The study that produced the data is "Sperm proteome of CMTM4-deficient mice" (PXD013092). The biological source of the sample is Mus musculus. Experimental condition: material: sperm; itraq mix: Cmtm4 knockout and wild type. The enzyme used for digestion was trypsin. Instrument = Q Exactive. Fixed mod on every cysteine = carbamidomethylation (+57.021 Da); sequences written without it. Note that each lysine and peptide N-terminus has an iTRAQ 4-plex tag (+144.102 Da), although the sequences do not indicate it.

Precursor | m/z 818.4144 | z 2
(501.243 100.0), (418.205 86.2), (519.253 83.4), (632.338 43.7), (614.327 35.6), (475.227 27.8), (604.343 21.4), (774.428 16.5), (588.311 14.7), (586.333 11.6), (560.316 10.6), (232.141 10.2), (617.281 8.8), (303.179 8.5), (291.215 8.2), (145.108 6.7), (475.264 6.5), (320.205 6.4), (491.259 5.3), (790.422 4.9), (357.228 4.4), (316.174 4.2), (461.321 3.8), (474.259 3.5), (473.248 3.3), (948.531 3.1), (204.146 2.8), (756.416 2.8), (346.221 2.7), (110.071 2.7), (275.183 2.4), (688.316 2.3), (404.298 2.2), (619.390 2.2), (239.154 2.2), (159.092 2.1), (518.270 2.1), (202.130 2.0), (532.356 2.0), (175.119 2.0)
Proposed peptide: GNWDAPMTSAGLK 0.90
Elemental formula: C66[13C]6H114N18[15N]2O21S | Monoisotopic mass: 1634.8330 Da | Cleavages seen: 9 of 12 | Taxon: Mus musculus | Observed mass: 1634.814 Da | Cleavage: one end was not made by the enzyme
Identified fragments: whole tag at 145.11 | Imm-W at 159.09 | b1 at 202.13 | y1 at 291.22 | b2 at 316.17 | y2 at 404.30 | y3 at 461.32 | a3 at 474.26 | y4 at 532.36 | b4 at 617.28 | y5 at 619.39 | b5 at 688.32 | y8 at 948.53